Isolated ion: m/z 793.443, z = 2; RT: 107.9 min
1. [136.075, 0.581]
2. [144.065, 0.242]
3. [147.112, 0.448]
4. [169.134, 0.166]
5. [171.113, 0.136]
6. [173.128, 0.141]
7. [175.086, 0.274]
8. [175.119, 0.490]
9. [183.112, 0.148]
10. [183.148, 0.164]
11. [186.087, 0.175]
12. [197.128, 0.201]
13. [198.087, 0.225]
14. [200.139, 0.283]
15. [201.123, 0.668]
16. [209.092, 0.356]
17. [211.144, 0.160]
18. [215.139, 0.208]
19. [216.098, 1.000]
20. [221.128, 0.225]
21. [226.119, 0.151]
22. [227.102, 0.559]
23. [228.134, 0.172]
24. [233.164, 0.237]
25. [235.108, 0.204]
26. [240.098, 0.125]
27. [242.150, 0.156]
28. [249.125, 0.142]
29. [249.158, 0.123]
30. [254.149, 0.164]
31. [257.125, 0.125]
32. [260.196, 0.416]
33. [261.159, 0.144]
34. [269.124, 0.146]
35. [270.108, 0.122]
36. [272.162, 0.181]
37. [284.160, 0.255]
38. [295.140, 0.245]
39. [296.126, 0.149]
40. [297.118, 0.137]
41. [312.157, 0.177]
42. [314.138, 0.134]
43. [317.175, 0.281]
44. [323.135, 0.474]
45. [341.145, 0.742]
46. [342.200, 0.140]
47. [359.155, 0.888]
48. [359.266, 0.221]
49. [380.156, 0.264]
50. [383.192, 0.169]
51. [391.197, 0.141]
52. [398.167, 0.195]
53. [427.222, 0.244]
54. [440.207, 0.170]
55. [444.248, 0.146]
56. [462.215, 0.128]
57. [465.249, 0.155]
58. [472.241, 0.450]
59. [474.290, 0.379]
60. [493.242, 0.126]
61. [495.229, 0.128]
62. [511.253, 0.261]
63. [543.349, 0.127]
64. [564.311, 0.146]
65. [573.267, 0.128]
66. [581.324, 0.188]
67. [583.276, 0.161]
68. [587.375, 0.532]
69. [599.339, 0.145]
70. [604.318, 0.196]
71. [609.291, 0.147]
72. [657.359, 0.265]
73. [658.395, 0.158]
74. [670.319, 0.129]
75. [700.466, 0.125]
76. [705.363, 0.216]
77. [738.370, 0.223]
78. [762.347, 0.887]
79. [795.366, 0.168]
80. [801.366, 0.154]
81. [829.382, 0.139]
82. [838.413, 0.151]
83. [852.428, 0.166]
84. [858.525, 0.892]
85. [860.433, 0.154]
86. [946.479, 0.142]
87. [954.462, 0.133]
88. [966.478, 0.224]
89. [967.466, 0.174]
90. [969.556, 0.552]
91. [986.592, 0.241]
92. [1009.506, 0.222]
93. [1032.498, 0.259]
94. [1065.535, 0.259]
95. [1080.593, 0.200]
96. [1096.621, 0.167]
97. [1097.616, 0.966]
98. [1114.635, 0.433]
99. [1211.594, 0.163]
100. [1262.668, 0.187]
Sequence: [Acetyl]-TTNIQQGTILDVLK, probability 0.99
Modifications: acetylation on the N-terminus | Formula: C69H120N18O24 | Theoretical neutral mass: 1584.8723 Da | Backbone bonds with an ion: 11 of 13 | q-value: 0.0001 | Source protein: Tropomyosin (g.29217, A0A1B6GMG2) | Position in protein: 2-15 | Neutral mass: 1584.871 Da
Identified fragments:
147.112  y1
260.196  y2
359.266  y3
474.290  y4
587.375  y5
700.466  y6
858.525  y8
986.592  y9
1114.635  y10
144.065  b1
359.155  b3
472.241  b4
969.556  y9-NH3
1096.621  y10-H2O
1097.616  y10-NH3
227.102  b2-H2O
341.145  b3-H2O
583.276  b5-NH3
254.149  internal GTI-H2O
272.162  internal GTI
342.200  internal ILD

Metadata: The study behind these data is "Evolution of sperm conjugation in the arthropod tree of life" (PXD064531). Sample conditions: organism: Cuerna striata; material: spermatostyles (pooled from several males); extract: SDS-PAGE gel slice, in-gel tryptic digest; fraction: gel slice 4. Peptides were generated by digestion with trypsin. The spectra were recorded on Orbitrap Fusion Lumos.